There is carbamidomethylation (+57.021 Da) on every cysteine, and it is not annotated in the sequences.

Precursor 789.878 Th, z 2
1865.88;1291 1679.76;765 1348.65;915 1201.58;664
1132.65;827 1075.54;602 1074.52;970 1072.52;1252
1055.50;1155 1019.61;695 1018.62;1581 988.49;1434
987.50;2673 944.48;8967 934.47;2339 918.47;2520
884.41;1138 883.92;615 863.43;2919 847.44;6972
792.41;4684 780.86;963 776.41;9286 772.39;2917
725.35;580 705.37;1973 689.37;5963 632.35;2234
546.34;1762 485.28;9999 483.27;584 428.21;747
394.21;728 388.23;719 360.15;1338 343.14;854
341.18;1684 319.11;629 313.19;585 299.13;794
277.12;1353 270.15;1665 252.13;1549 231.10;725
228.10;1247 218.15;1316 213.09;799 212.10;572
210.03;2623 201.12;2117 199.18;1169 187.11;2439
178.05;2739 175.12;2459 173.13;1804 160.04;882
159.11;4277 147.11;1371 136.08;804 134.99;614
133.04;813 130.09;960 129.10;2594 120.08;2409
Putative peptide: ETFEQPSQREEAK
Confidence: 90%
Next best: n/a
Elemental formula: C66H103N19O26
Theoretical neutral mass: 1577.7322 Da
Share of listed intensity explained: 21%
Bonds covered: 6 of 12
Neutral mass: 1577.741 Da
Termini: one end was not made by the enzyme
Marked peaks: 120.08 = imm. F, 129.10 = y1-18, 130.09 = y1-17, 147.11 = y1, 201.12 = y2-17, 213.09 = b2-18, 218.15 = y2, 231.10 = b2, 360.15 = b3-18, 725.35 = y12^2, 780.86 = p-18^2, 944.48 = y8, 1055.50 = y9-17, 1201.58 = y10, 1348.65 = y11

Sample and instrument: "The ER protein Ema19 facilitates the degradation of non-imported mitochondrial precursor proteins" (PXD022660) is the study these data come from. The study covers Chlamydomonas reinhardtii and Saccharomyces cerevisiae. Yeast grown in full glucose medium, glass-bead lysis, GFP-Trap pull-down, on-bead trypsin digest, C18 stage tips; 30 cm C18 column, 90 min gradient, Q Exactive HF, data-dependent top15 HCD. Conditions of this sample: material: cell lysate; medium: full medium with 2% glucose; extract: GFP-Trap co-immunoprecipitation, on-bead tryptic digest. The protease here was trypsin. For these measurements the instrument was Q Exactive HF. The peak lists were processed by MaxQuant, which moves fragments of known charge to their 1+ m/z.